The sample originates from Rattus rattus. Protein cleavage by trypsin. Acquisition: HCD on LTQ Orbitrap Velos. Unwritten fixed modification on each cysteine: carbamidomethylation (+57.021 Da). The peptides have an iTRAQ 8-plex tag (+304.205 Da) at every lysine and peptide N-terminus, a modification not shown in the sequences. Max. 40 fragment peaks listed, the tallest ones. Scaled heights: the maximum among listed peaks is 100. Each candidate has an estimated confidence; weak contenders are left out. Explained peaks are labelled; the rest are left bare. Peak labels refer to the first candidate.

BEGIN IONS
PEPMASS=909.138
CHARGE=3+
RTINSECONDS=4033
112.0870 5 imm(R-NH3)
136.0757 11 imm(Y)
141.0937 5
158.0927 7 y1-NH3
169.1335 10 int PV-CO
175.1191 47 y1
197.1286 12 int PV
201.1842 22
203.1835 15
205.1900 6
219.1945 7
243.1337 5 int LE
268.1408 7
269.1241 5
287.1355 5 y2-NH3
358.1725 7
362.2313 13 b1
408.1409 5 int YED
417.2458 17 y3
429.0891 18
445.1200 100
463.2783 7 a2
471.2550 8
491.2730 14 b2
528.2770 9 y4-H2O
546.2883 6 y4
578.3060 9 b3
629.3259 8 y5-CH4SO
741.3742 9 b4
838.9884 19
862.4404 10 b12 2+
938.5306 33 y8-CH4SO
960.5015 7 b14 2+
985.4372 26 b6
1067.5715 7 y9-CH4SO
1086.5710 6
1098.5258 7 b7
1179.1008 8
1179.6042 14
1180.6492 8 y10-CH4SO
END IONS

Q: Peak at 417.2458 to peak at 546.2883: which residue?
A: The step is 129.0425; glutamate (E) has residue mass 129.0426 and matches it.

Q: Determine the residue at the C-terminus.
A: R, arginine.

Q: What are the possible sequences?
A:
- GESYEDLVQRLEPVIM(ox)ELER, near certain

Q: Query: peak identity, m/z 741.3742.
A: mz=741.3742; ion=b4; description=the first 4 residues (GESY), charge 1+

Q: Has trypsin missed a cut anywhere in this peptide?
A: Count: 1. Location: after R10.

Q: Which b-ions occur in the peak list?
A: b1, b2, b3, b4, b6, b7, b12 and b14.